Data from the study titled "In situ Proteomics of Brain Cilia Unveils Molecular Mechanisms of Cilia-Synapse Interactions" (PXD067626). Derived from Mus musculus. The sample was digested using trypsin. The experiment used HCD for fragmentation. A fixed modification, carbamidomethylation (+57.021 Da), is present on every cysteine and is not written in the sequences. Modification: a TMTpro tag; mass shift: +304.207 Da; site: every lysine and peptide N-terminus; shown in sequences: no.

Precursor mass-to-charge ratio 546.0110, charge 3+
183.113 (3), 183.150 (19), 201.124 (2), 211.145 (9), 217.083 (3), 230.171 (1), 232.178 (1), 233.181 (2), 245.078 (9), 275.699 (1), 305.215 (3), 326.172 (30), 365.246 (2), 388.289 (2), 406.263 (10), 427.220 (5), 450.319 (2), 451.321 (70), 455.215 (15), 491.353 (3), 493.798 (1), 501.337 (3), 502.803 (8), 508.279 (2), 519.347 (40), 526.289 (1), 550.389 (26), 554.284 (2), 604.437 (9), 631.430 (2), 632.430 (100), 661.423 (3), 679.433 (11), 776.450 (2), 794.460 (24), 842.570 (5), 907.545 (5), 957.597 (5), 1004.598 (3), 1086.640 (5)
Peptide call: TLIPLDEVK (99%)
PTMs: only the fixed ones
Chemical formula: C63[13C]14H132N12[15N]4O21
Calculated mass: 1635.0104 Da
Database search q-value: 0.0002
Source protein: Importin-4 (Ipo4, Q8VI75)
Observed mass: 1635.011 Da
Stretches of unproven order: none
Peak labels:
| m/z | ion |
|---|---|
| 183.150 | IP-CO internal |
| 211.145 | IP internal |
| 217.083 | DE-CO internal |
| 245.078 | DE internal |
| 275.699 | y2^2 |
| 305.215 | intact tag |
| 326.172 | PLD internal |
| 406.263 | b1 |
| 451.321 | y1 |
| 455.215 | PLDE internal |
| 491.353 | a2 |
| 493.798 | y6-H2O^2 |
| 501.337 | b2-H2O |
| 502.803 | y6^2 |
| 519.347 | b2 |
| 550.389 | y2 |
| 554.284 | PLDEV internal |
| 604.437 | a3 |
| 632.430 | b3 |
| 661.423 | y3-H2O |
| 679.433 | y3 |
| 776.450 | y4-H2O |
| 794.460 | y4 |
| 842.570 | b5 |
| 907.545 | y5 |
| 957.597 | b6 |
| 1004.598 | y6 |
| 1086.640 | b7 |